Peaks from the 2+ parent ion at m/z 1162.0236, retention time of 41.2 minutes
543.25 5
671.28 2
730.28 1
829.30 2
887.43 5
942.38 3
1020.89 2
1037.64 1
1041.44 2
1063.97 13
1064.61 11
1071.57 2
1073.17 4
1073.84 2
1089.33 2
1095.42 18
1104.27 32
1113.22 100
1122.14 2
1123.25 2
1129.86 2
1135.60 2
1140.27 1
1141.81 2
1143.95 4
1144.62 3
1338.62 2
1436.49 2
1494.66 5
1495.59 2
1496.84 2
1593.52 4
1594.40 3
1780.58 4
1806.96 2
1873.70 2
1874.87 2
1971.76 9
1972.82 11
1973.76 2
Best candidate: no confident match
Neutral mass: 2322.033 Da

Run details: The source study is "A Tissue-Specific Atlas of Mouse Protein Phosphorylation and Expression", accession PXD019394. Species: Mus musculus. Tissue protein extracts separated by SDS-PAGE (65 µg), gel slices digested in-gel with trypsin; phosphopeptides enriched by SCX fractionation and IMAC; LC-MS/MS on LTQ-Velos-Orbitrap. enzyme=trypsin. Fragmentation: CID. Expect fragment mass errors of up to 0.5 m/z.